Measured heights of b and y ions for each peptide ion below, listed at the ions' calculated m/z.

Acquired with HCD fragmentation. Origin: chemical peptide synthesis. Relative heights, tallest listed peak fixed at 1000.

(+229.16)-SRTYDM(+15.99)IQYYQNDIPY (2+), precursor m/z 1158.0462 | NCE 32
m/z 962.441 rel 1000 ann b13++
m/z 279.134 rel 700 ann y2
m/z 852.441 rel 160 ann b5
m/z 1018.983 rel 150 ann b14++
m/z 702.345 rel 80 ann b9++
m/z 847.906 rel 80 ann b11++
m/z 620.813 rel 60 ann b8++
m/z 783.877 rel 60 ann b10++
m/z 904.927 rel 50 ann b12++
m/z 1240.619 rel 30 ann b8
m/z 392.218 rel 20 ann y3
m/z 1112.561 rel 20 ann b7
m/z 1403.683 rel 20 ann b9
m/z 473.303 rel 10 ann b2
m/z 737.414 rel 10 ann b4
m/z 999.477 rel 10 ann b6
m/z 1566.746 rel 10 ann b10
m/z 1923.874 rel 10 ann b13

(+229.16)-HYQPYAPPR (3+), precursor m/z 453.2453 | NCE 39
m/z 367.229 rel 1000 ann b1
m/z 700.378 rel 440 ann y6
m/z 440.262 rel 430 ann y4
m/z 530.292 rel 360 ann b2
m/z 369.224 rel 340 ann y3
m/z 175.119 rel 280 ann y1
m/z 603.325 rel 280 ann y5
m/z 658.351 rel 240 ann b3
m/z 329.679 rel 210 ann b3++
m/z 272.172 rel 90 ann y2
m/z 184.118 rel 50 ann b1++
m/z 265.650 rel 40 ann b2++
m/z 185.116 rel 20 ann y3++
m/z 350.692 rel 20 ann y6++
m/z 378.206 rel 10 ann b4++

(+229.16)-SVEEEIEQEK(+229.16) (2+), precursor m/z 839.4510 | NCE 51
m/z 317.202 rel 1000 ann b1
m/z 545.313 rel 460 ann b3
m/z 416.271 rel 320 ann b2
m/z 674.356 rel 280 ann b4
m/z 803.398 rel 140 ann b5
m/z 376.276 rel 130 ann y1
m/z 505.318 rel 40 ann y2
m/z 633.377 rel 10 ann y3

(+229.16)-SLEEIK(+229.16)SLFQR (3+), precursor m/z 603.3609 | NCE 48
m/z 175.119 rel 1000 ann y1
m/z 688.371 rel 620 ann b4
m/z 317.202 rel 550 ann b1
m/z 559.329 rel 470 ann b3
m/z 579.860 rel 380 ann b6++
m/z 623.376 rel 340 ann b7++
m/z 430.286 rel 330 ann b2
m/z 801.456 rel 180 ann b5
m/z 650.362 rel 160 ann y5
m/z 303.178 rel 150 ann y2
m/z 450.246 rel 140 ann y3
m/z 560.856 rel 80 ann y7++
m/z 563.330 rel 80 ann y4
m/z 679.918 rel 70 ann b8++
m/z 817.482 rel 60 ann b10++
m/z 625.377 rel 50 ann y8++
m/z 746.440 rel 50 ann y10++
m/z 504.314 rel 30 ann y6++
m/z 689.898 rel 30 ann y9++
m/z 1007.620 rel 30 ann y6
m/z 753.453 rel 20 ann b9++
m/z 1120.704 rel 20 ann y7
m/z 1249.747 rel 20 ann y8
m/z 1378.789 rel 10 ann y9

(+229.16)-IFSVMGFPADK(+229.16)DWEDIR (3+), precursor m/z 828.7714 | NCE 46
m/z 288.203 rel 1000 ann y2
m/z 175.119 rel 450 ann y1
m/z 577.355 rel 320 ann b3
m/z 343.254 rel 300 ann b1
m/z 490.323 rel 190 ann b2
m/z 718.352 rel 160 ann y5
m/z 676.423 rel 150 ann b4
m/z 864.485 rel 90 ann b6
m/z 807.464 rel 70 ann b5
m/z 403.230 rel 50 ann y3
m/z 1190.637 rel 20 ann y7
m/z 532.273 rel 10 ann y4
m/z 595.822 rel 10 ann y7++
m/z 833.379 rel 10 ann y6
m/z 1011.553 rel 10 ann b7
m/z 1071.530 rel 10 ann y16++

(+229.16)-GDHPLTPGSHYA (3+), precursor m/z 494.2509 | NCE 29
m/z 539.278 rel 1000 ann b3
m/z 631.283 rel 430 ann y6
m/z 732.331 rel 280 ann y7
m/z 402.219 rel 270 ann b2
m/z 375.211 rel 250 ann b5++
m/z 425.735 rel 250 ann b6++
m/z 471.738 rel 180 ann y9++
m/z 253.118 rel 170 ann y2
m/z 546.288 rel 160 ann b9++
m/z 614.817 rel 150 ann b10++
m/z 270.142 rel 140 ann b3++
m/z 318.669 rel 120 ann b4++
m/z 316.145 rel 80 ann y6++
m/z 390.177 rel 70 ann y3
m/z 850.462 rel 60 ann b6
m/z 502.772 rel 40 ann b8++
m/z 534.231 rel 40 ann y5
m/z 749.414 rel 40 ann b5
m/z 845.415 rel 40 ann y8
m/z 942.468 rel 30 ann y9
m/z 477.209 rel 20 ann y4
m/z 366.669 rel 10 ann y7++
m/z 1091.568 rel 10 ann b9

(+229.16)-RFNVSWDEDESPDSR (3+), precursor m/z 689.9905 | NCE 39
m/z 262.151 rel 1000 ann y2
m/z 567.798 rel 350 ann b7++
m/z 689.833 rel 200 ann b9++
m/z 561.263 rel 130 ann y5
m/z 175.119 rel 110 ann y1
m/z 417.245 rel 100 ann b5++
m/z 324.195 rel 80 ann b3++
m/z 474.231 rel 80 ann y4
m/z 632.320 rel 60 ann b8++
m/z 754.354 rel 60 ann b10++
m/z 805.332 rel 60 ann y7
m/z 934.375 rel 60 ann y8
m/z 1049.402 rel 50 ann y9
m/z 833.483 rel 40 ann b5
m/z 193.639 rel 30 ann b1++
m/z 373.729 rel 30 ann b4++
m/z 386.271 rel 30 ann b1
m/z 510.285 rel 30 ann b6++
m/z 647.383 rel 30 ann b3
m/z 903.910 rel 30 ann b13++
m/z 237.619 rel 20 ann y4++
m/z 377.178 rel 20 ann y3
m/z 797.870 rel 20 ann b11++
m/z 1134.589 rel 20 ann b7
m/z 533.340 rel 10 ann b2
m/z 1235.481 rel 10 ann y10
m/z 1322.513 rel 10 ann y11
m/z 1378.659 rel 10 ann b9

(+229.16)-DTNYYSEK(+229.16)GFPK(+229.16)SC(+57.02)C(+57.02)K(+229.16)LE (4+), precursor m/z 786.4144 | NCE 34
m/z 345.197 rel 1000 ann b1
m/z 740.407 rel 822 ann y8++
m/z 560.288 rel 589 ann b3
m/z 723.351 rel 511 ann b4
m/z 681.056 rel 355 ann y11+++
m/z 842.452 rel 311 ann y10++
m/z 1025.496 rel 300 ann y6
m/z 758.888 rel 289 ann b9++
m/z 832.422 rel 289 ann b10++
m/z 730.377 rel 267 ann b8++
m/z 886.414 rel 267 ann b5
m/z 753.081 rel 233 ann y13+++
m/z 778.433 rel 233 ann y4
m/z 446.245 rel 211 ann b2
m/z 938.464 rel 200 ann y5
m/z 706.721 rel 189 ann b12+++
m/z 933.487 rel 189 ann y17+++
m/z 1102.489 rel 178 ann b7
m/z 899.804 rel 156 ann y16+++
m/z 807.436 rel 144 ann y14+++
m/z 1479.806 rel 144 ann y8
m/z 724.070 rel 111 ann y12+++
m/z 813.941 rel 111 ann y9++
m/z 1129.118 rel 111 ann y13++
m/z 973.446 rel 100 ann b6
m/z 618.402 rel 89 ann y3
m/z 861.790 rel 89 ann y15+++
m/z 148.060 rel 67 ann y1
m/z 1021.081 rel 56 ann y11++

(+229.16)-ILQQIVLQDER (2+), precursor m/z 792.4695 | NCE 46
m/z 304.162 rel 1000 ann y2
m/z 175.119 rel 600 ann y1
m/z 343.254 rel 570 ann b1
m/z 456.338 rel 330 ann b2
m/z 584.397 rel 320 ann b3
m/z 712.456 rel 310 ann b4
m/z 825.540 rel 70 ann b5
m/z 419.188 rel 40 ann y3
m/z 660.331 rel 40 ann y5
m/z 759.400 rel 30 ann y6
m/z 380.203 rel 20 ann y6++
m/z 547.247 rel 20 ann y4
m/z 872.484 rel 20 ann y7
m/z 924.608 rel 20 ann b6
m/z 1241.685 rel 20 ann y10
m/z 1000.542 rel 10 ann y8
m/z 1128.601 rel 10 ann y9

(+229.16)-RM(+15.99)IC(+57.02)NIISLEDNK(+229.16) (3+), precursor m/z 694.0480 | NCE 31
m/z 934.504 rel 1000 ann y6
m/z 734.388 rel 780 ann y4
m/z 573.820 rel 610 ann b7++
m/z 605.346 rel 610 ann y3
m/z 517.278 rel 593 ann b6++
m/z 490.319 rel 559 ann y2
m/z 617.336 rel 491 ann b8++
m/z 1047.588 rel 339 ann y7
m/z 847.472 rel 322 ann y5
m/z 376.276 rel 288 ann y1
m/z 460.736 rel 271 ann b5++
m/z 738.399 rel 271 ann b10++
m/z 795.913 rel 237 ann b11++
m/z 673.878 rel 169 ann b9++
m/z 1033.548 rel 85 ann b6
m/z 1146.632 rel 85 ann b7
m/z 1233.665 rel 85 ann b8
m/z 424.240 rel 51 ann y5++
m/z 920.464 rel 51 ann b5
m/z 467.756 rel 34 ann y6++
m/z 852.934 rel 34 ann b12++
m/z 1160.672 rel 34 ann y8
m/z 267.157 rel 17 ann b2++
m/z 524.298 rel 17 ann y7++

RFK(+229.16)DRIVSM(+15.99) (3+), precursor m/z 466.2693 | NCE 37
m/z 388.734 rel 1000 ann b4++
m/z 166.053 rel 292 ann y1
m/z 621.339 rel 219 ann y5
m/z 331.221 rel 188 ann b3++
m/z 253.085 rel 146 ann y2
m/z 572.861 rel 125 ann b7++
m/z 616.377 rel 125 ann b8++
m/z 620.850 rel 104 ann y8++
m/z 523.327 rel 62 ann b6++

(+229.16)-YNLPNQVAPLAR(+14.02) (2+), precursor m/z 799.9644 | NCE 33
m/z 979.568 rel 1000 ann y9
m/z 620.361 rel 690 ann b3
m/z 507.276 rel 560 ann b2
m/z 189.135 rel 320 ann y1
m/z 1129.620 rel 290 ann b8
m/z 393.234 rel 280 ann b1
m/z 1206.695 rel 260 ann y11
m/z 1058.583 rel 180 ann b7
m/z 959.515 rel 140 ann b6
m/z 1092.652 rel 140 ann y10
m/z 470.309 rel 130 ann y4
m/z 541.346 rel 130 ann y5
m/z 1410.794 rel 80 ann b11
m/z 640.414 rel 60 ann y6
m/z 831.456 rel 60 ann b5
m/z 768.473 rel 50 ann y7
m/z 882.516 rel 50 ann y8
m/z 1339.757 rel 40 ann b10
m/z 490.288 rel 30 ann y9++
m/z 260.172 rel 20 ann y2
m/z 546.830 rel 10 ann y10++

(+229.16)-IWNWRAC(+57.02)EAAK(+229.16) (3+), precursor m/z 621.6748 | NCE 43
m/z 343.254 rel 1000 ann b1
m/z 376.276 rel 820 ann y1
m/z 643.377 rel 750 ann b3
m/z 518.350 rel 610 ann y3
m/z 447.313 rel 580 ann y2
m/z 529.334 rel 370 ann b2
m/z 878.460 rel 330 ann y6
m/z 647.393 rel 250 ann y4
m/z 807.423 rel 220 ann y5
m/z 760.885 rel 190 ann y10++
m/z 829.456 rel 150 ann b4
m/z 493.282 rel 120 ann b5++
m/z 673.337 rel 120 ann b8++
m/z 610.824 rel 110 ann y8++
m/z 667.845 rel 100 ann y9++
m/z 708.856 rel 60 ann b9++
m/z 608.816 rel 50 ann b7++